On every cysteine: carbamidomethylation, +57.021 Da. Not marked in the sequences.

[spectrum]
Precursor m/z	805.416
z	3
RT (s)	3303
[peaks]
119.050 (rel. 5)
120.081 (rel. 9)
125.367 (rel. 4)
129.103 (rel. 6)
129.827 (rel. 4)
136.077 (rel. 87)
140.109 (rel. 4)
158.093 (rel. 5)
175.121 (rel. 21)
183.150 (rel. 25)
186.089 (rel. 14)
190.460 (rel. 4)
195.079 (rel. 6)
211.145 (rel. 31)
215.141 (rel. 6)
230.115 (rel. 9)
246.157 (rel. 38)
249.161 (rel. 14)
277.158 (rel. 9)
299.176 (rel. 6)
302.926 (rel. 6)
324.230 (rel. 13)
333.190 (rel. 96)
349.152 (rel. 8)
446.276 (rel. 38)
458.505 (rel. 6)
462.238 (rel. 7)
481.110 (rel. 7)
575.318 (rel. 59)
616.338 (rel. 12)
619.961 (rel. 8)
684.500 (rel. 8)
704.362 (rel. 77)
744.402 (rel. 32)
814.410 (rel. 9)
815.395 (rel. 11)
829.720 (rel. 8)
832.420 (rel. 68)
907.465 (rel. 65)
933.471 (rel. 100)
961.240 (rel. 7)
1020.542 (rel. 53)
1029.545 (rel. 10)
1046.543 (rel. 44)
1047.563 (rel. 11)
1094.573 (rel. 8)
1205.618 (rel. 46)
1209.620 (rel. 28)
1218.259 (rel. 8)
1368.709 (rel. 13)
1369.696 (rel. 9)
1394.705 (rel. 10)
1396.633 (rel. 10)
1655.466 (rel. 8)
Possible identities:
1. PLLYEQYIGQYLTQEELSAR [0.99]
Mods: none; Calculated monoisotopic mass: 2413.2165 Da; From protein: Coiled-coil domain-containing protein 97 (CCDC97, Q96F63); Location: 182-201; Species: Homo sapiens
Assignments:
mz,ion
136.08,imm. Y
158.09,y1-NH3
175.12,y1
183.15,a2
186.09,int GQ
211.15,b2
215.14,int LT
230.12,int TQ
246.16,y2
249.16,int LY-CO
277.16,int LY
324.23,b3
333.19,y3
349.15,int GQY
446.28,y4
462.24,int QYIG
575.32,y5
616.34,b5
704.36,y6
744.40,b6
814.41,y7-H2O
815.40,y7-NH3
832.42,y7
907.47,b7
933.47,y8
1020.54,b8
1046.54,y9
1205.62,b10
1209.62,y10
1368.71,b11
1394.71,y12

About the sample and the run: The biological source of the sample is Homo sapiens. Fragment ions were generated by HCD.